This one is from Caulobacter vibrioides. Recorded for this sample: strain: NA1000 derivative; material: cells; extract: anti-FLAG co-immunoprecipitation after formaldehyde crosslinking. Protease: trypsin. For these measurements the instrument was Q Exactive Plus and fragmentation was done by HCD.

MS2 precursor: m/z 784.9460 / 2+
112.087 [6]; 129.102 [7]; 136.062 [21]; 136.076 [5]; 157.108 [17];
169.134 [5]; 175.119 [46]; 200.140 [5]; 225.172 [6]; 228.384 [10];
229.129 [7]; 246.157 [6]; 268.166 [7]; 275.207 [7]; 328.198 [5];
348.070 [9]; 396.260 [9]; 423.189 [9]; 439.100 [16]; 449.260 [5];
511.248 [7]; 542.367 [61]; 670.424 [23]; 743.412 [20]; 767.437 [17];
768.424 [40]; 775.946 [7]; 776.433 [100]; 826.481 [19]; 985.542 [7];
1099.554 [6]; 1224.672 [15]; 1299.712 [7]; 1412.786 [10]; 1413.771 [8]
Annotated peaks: {"112.09": "immonium R-NH3", "157.11": "y1-H2O", "175.12": "y1", "229.13": "y2-NH3", "246.16": "y2", "328.20": "y3-NH3", "449.26": "b8++", "743.41": "y7", "775.95": "precursor-H2O++", "776.43": "precursor-NH3++", "826.48": "b7", "985.54": "y9", "1224.67": "b11", "1299.71": "y12", "1412.79": "y13"}
Shortlist:
* RIISNLEAQAQVAR: 99%
Elemental formula: C66H117N23O21
Theoretical neutral mass: 1567.8794 Da
Explained intensity: 50%
Backbone bonds with an ion: 8 of 13
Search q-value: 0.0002
From protein: non-specific protein-tyrosine kinase (CCNA_00163, A0A0H3C4L4)
Position in protein: 353-366